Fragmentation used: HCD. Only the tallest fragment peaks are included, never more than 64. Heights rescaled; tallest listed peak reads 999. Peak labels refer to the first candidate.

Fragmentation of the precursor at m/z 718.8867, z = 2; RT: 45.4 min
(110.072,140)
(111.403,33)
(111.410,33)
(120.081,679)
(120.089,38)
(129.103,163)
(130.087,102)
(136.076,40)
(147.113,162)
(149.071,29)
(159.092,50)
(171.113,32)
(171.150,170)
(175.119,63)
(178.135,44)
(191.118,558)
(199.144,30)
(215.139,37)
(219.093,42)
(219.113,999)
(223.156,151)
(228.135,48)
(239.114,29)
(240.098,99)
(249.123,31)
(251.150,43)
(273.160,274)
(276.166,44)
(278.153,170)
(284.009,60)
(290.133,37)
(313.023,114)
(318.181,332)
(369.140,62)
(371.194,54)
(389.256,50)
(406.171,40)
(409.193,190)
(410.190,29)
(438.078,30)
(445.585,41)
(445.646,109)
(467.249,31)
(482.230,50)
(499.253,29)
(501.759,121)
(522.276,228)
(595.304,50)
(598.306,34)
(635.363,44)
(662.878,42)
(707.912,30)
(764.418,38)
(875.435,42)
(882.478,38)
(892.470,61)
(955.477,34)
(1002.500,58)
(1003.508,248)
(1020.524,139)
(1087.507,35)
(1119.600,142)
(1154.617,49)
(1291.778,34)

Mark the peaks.
147.11	y_1 +K
278.15	y_2 +M
409.19	y_3 +M
522.28	y_4 +I
635.36	y_5 +I
764.42	y_6 +E
892.47	y_7 +Q
1020.52	y_8 +Q
1119.60	y_9 +V
219.11	b_2 +FA
318.18	b_3 +V
129.10	y_1-H2O
130.09	y_1-NH3
875.44	y_7-NH3
1002.50	y_8-H2O
1003.51	y_8-NH3
501.76	y_8-H2O(2+)
191.12	a_2
171.11	internal AV
171.15	internal VV-CO
199.14	internal VV
228.14	internal VQ
371.19	internal QEI
499.25	internal QQEI
120.08	imm F

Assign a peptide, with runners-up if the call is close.
FAVVQQEIIMMK
Probability correct: 0.99
Also possible: none